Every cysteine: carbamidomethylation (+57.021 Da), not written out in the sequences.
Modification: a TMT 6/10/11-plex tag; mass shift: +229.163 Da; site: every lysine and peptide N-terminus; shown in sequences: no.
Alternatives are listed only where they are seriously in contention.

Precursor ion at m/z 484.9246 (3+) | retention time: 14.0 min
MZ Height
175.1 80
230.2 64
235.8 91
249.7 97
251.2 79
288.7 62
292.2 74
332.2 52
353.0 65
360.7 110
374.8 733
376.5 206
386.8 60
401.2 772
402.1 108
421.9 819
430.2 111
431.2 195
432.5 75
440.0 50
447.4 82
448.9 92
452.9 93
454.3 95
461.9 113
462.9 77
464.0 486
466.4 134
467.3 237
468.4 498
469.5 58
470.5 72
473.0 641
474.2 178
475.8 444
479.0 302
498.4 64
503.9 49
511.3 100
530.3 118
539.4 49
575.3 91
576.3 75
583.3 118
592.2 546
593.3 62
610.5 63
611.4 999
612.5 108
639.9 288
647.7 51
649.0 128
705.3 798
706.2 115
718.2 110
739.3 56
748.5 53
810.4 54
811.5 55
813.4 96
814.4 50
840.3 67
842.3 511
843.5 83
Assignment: GNPLHLCQER
Estimated confidence: 0.99
Modified residues: only the fixed ones
Theoretical neutral mass: 1451.7506 Da
Error: +0.9 ppm
Share of listed intensity explained: 54%
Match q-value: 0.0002
Species: Mus musculus
Residues the ladder does not order: G1-N2, Q8-E9
Fragment assignments: {"b4": 611.4, "y6(2+)": 421.9, "y5": 705.3, "b2": 401.2, "b5(2+)": 374.8, "y4": 592.2, "y6": 842.3, "precursor-18(3+)": 479.0, "b9(2+)": 639.9, "b6(2+)": 431.2, "a4": 583.3, "y5+i": 706.2, "b4+i": 612.5, "b2+i": 402.1, "b7(2+)": 511.3, "y6+i": 843.5, "y1": 175.1, "b3": 498.4, "b5": 748.5}

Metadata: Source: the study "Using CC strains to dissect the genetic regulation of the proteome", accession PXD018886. This sample is of Mus musculus origin. Sample details: material: liver; strain: Collaborative Cross inbred strains (mixed); mixed: 10 Collaborative Cross mice of both sexes plus pooled reference channel. Proteolysis was carried out with trypsin. Spectra were recorded on Orbitrap Fusion Lumos using CID fragmentation. Fragment m/z values are accurate only to about 0.5.